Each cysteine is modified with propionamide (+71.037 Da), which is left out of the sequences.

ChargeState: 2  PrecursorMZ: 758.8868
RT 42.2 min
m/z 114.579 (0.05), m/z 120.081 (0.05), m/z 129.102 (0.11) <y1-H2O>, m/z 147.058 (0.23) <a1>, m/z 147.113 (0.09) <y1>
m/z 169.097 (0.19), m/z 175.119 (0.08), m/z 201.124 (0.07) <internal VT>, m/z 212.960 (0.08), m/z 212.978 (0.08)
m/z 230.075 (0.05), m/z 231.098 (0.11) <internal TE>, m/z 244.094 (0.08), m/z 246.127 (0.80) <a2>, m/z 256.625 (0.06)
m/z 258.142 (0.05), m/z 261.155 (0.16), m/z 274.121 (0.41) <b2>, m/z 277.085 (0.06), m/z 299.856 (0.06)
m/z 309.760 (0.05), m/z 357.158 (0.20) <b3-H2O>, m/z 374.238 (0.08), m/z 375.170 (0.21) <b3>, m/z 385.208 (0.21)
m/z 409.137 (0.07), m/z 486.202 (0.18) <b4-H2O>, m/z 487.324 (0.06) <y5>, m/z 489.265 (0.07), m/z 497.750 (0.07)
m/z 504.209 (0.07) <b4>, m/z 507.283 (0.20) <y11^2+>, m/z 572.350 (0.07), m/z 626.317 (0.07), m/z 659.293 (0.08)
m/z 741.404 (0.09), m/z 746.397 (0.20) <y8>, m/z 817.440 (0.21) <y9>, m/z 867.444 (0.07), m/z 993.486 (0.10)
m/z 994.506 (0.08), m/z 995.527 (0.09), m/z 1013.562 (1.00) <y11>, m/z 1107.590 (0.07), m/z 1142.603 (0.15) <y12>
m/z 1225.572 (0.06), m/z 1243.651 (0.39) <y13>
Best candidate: CVTEPVAGSDVAGIK, probability 99%
Modified residues: only the fixed ones; Molecular formula: C64H109N17O23S; Monoisotopic mass: 1515.7603 Da; Explained intensity: 66%; Bonds covered: 7 of 14; Specificity: one end was not made by the enzyme

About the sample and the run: Origin (species): Bos taurus. Protease for the digest: trypsin. Note that the instrument was Q Exactive HF.